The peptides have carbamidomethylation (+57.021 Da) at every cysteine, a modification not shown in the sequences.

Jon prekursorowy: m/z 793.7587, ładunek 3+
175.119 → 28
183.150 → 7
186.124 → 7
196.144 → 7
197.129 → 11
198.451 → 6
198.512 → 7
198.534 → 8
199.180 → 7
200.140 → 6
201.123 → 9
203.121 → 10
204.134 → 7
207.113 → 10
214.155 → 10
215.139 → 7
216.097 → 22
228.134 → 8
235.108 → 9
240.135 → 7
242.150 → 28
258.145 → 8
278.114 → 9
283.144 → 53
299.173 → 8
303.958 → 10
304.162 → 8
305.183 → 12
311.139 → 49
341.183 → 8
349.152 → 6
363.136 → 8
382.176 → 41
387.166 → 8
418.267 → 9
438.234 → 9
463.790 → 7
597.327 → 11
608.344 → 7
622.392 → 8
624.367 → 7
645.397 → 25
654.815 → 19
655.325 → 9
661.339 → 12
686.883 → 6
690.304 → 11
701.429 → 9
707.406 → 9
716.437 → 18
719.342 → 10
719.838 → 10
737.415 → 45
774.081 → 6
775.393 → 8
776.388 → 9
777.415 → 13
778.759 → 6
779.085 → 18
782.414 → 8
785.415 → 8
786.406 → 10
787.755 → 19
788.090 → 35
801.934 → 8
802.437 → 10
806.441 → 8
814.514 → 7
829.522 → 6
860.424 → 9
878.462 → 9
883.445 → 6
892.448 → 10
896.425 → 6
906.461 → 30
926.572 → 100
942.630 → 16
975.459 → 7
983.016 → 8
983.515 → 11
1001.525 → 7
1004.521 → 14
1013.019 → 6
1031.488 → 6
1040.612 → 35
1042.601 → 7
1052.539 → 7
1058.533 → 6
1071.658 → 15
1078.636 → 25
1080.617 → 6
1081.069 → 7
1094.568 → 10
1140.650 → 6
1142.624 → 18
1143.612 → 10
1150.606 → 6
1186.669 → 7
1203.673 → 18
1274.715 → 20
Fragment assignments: y1 +R (175.119); y6 (701.429); y7 +L (814.514); y9 +EK (1071.658); y10 +D (1186.669); y12²⁺ +MR (737.415); y13²⁺ +E (801.934); y17²⁺ (1013.019); b3 +AGL (242.150); b8 (777.415); b9 +E (906.461); b12²⁺ +MRD (654.815); b13²⁺ +E (719.342); b19²⁺ (1052.539); y3-H2O²⁺ (186.124); y17-NH3²⁺ (1004.521); b20-NH3²⁺ (1094.568); a3 (214.155); a9 (878.462); prec-H2O³⁺ (787.755); prec-NH3³⁺ (788.090); b13²⁺ 13C (719.838); y13²⁺ 13C (802.437)
Best match: AGLLGTLEEMRDEKLAQLITR + a sodium ion in place of a proton (+21.982 Da) (site open), 0.90
Protein match: Myosin-4 (Myh4, Q5SX39)
Position in protein: 771-791
Observed mass: 2378.254 Da

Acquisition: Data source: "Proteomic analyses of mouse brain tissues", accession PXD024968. The analysed material came from Mus musculus. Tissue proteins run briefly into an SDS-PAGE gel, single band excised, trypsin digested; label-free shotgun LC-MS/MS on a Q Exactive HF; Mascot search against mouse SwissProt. The protein sample was treated with trypsin for digestion. Setup: Q Exactive HF, HCD.